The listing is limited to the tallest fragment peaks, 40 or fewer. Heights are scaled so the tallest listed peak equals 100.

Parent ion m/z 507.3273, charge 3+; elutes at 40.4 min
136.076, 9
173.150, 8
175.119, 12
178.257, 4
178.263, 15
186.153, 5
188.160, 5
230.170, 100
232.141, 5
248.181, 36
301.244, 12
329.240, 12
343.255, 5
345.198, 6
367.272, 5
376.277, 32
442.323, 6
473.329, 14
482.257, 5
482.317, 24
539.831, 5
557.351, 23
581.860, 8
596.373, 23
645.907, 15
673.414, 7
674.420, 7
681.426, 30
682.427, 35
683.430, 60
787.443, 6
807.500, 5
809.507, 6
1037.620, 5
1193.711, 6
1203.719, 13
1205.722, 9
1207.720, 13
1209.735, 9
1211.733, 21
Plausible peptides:
  (tmt)-VLDTEK(tmt)K(tmt) (99%)
Mods: a TMT 6/10/11-plex tag on the N-terminus, a TMT 6/10/11-plex tag on K6 and a TMT 6/10/11-plex tag on K7; Calculated monoisotopic mass: 1518.9590 Da; Precursor mass error: +0.7 ppm; Matched intensity: 40%; Bonds covered: 5 of 6; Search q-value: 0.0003; Protein's organism: Cricetulus griseus; Order not shown by the fragments: T4-E5
Explained peaks: 230.170 whole tag, 301.244 a1, 329.240 b1, 367.272 y2^2, 376.277 y1, 442.323 b2, 482.317 y4^2, 539.831 y5^2, 557.351 b3, 596.373 y6^2, 787.443 b5

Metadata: The sample comes from Cricetulus griseus. Sample details: tmt channels: CHO-K1-IgG cells, CHL-YN-IgG cells, lung tissue (triplicates); fraction: 12. Peptides were generated by digestion with trypsin. Recorded with HCD fragmentation (instrument: Orbitrap Fusion Lumos).